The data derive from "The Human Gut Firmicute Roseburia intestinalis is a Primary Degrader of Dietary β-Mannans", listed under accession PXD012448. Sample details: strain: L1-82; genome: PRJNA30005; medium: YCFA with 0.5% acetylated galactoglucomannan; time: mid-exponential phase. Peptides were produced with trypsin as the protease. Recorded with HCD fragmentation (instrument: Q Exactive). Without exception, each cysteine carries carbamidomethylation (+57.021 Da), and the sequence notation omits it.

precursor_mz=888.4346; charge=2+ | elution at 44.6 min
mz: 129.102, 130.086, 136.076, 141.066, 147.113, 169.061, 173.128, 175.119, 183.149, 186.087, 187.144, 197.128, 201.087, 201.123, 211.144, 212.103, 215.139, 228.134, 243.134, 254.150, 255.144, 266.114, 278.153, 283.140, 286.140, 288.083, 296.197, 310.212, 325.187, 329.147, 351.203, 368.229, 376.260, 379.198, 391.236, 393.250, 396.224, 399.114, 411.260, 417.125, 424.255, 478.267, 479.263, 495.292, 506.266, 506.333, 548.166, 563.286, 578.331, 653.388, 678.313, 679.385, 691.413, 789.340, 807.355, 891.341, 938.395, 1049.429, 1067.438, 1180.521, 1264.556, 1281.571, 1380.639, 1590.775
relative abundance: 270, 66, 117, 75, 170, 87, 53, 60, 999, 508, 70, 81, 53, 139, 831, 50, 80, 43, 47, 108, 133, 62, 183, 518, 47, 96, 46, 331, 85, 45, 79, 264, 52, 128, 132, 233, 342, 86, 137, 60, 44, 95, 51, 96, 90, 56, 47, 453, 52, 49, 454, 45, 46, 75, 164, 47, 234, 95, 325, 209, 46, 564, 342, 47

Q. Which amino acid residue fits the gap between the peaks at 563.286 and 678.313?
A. gap=115.027; residue=asparagine (N) with deamidation; residue mass=115.027

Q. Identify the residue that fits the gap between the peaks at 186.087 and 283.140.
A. The step is 97.053; proline (P) has residue mass 97.053 and matches it.

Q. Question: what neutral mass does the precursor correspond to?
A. 1774.855 Da, found by subtracting 1.00728 from the m/z and multiplying the difference by 2.

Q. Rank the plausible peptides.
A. ANPIVTIEMEN[+0.9840]GDIMK
Assignment confidence: 99%

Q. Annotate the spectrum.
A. 147.113 -> y(1), 278.153 -> y(2), 391.236 -> y(3), 506.266 -> y(4), 563.286 -> y(5), 678.313 -> y(6), 807.355 -> y(7), 938.395 -> y(8), 1067.438 -> y(9), 1180.521 -> y(10), 1281.571 -> y(11), 1380.639 -> y(12), 1590.775 -> y(14), 186.087 -> b(2), 283.140 -> b(3), 396.224 -> b(4), 495.292 -> b(5), 129.102 -> y(1)-H2O, 130.086 -> y(1)-NH3, 789.340 -> y(7)-H2O, 1049.429 -> y(9)-H2O, 169.061 -> b(2)-NH3, 266.114 -> b(3)-NH3, 379.198 -> b(4)-NH3, 478.267 -> b(5)-NH3, 578.331 -> b(6)-H2O, 691.413 -> b(7)-H2O, 255.144 -> a(3), 368.229 -> a(4), 173.128 -> int. VT-CO, 183.149 -> int. PI-CO, 187.144 -> int. TI-CO, 197.128 -> int. TI-H2O, 201.123 -> int. VT, 211.144 -> int. PI, 212.103 -> int. NP, 215.139 -> int. TI, 243.134 -> int. IE, 286.140 -> int. GDI, 288.083 -> int. N[+0.9840]GD, 310.212 -> int. PIV, 325.187 -> int. NPI, 411.260 -> int. PIVT, 417.125 -> int. EN[+0.9840]GD, 424.255 -> int. NPIV, 653.388 -> int. PIVTIE

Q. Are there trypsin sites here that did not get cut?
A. No.